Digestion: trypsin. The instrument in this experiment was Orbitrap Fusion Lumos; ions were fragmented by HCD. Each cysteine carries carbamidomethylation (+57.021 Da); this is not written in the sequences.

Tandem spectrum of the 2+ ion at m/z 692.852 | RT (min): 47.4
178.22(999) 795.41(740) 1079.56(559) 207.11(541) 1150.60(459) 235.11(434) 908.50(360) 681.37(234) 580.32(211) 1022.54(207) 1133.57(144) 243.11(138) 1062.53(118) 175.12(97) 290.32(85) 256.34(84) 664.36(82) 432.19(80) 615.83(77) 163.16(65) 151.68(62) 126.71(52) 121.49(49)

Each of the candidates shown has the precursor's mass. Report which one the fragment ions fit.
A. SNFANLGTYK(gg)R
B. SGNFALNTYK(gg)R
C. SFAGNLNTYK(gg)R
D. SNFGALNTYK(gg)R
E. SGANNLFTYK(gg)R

Chosen: C (SFAGNLNTYK(gg)R).

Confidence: secure
Peak labels: 175.12 is y1, 580.32 is y3, 681.37 is y4, 795.41 is y5, 908.50 is y6, 1022.54 is y7, 1079.56 is y8, 1150.60 is y9, 235.11 is b2, 1062.53 is y8-NH3, 1133.57 is y9-NH3, 207.11 is a2, 243.11 is int AGN